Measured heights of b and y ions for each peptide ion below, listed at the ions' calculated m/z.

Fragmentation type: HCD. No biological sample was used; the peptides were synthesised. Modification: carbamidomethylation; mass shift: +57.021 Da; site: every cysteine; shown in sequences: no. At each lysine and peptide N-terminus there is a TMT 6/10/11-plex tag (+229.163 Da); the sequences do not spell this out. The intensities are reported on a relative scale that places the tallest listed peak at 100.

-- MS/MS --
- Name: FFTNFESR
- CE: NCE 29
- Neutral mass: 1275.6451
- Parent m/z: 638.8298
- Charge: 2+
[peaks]
262.151 | 100 [y2],
1015.509 | 76 [b6],
900.421 | 24 [y7],
739.398 | 22 [b4],
377.239 | 19 [b1],
175.119 | 18 [y1],
886.466 | 17 [b5],
1102.541 | 12 [b7],
524.307 | 10 [b2],
625.355 | 8 [b3],
753.353 | 8 [y6],
652.305 | 5 [y5],
538.262 | 1 [y4]

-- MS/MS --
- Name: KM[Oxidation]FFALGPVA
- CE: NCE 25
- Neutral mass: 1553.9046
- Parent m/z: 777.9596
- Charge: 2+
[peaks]
733.436 | 100 [b9^2+],
606.864 | 68 [b6^2+],
635.375 | 61 [b7^2+],
286.176 | 35 [y3],
550.322 | 27 [b5^2+],
343.198 | 22 [y4],
1269.743 | 14 [b7],
1212.722 | 13 [b6],
456.282 | 11 [y5],
1099.637 | 11 [b5],
683.901 | 8 [b8^2+],
1028.600 | 4 [b4],
527.319 | 3 [y6],
587.428 | 3 [b1],
189.123 | 1 [y2],
881.532 | 1 [b3]

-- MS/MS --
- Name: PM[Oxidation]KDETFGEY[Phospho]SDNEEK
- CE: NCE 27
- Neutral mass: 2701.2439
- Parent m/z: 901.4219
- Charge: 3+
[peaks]
473.775 | 100 [b4^2+],
977.931 | 79 [b12^2+],
662.355 | 70 [b7^2+],
748.404 | 57 [y4],
755.387 | 44 [b9^2+],
538.297 | 42 [b5^2+],
376.276 | 36 [y1],
876.901 | 33 [b10^2+],
505.318 | 30 [y2],
863.431 | 27 [y5],
588.820 | 25 [b6^2+],
1379.557 | 23 [y9],
950.463 | 21 [y6],
690.865 | 19 [b8^2+],
920.417 | 17 [b11^2+],
634.361 | 14 [y3],
1099.474 | 13 [b14^2+],
763.816 | 10 [y10^2+],
1193.492 | 10 [y7],
1756.715 | 7 [y12]

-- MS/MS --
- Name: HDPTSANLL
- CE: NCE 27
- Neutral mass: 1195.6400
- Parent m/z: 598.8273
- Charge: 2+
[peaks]
476.738 | 100 [b7^2+],
533.280 | 52 [b8^2+],
952.469 | 14 [b7],
419.716 | 12 [b6^2+],
482.256 | 8 [b2],
838.426 | 7 [b6],
245.186 | 6 [y2],
680.357 | 5 [b4],
384.198 | 4 [b5^2+],
767.389 | 3 [b5],
340.682 | 2 [b4^2+],
367.229 | 2 [b1],
359.229 | 1 [y3],
1065.553 | 1 [b8]